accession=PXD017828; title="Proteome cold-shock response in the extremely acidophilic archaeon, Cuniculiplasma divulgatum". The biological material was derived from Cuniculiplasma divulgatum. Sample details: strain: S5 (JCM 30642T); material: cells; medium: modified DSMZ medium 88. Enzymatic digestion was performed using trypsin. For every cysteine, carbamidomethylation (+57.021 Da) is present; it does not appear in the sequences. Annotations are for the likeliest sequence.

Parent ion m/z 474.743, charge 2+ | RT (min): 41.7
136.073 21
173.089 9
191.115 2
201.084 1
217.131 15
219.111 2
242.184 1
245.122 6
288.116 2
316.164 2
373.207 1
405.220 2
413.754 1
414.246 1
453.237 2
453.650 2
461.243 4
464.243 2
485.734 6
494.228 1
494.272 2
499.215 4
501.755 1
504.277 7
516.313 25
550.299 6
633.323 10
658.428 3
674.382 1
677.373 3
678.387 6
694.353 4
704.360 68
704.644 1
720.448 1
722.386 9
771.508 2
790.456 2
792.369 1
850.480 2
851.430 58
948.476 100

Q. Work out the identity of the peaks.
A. 316.164 [b3], 504.277 [y4], 633.323 [y5], 704.360 [y6], 851.430 [y7], 948.476 [precursor]

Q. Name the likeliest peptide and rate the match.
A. PFAESIER
Estimated confidence: confident
Other contenders: none close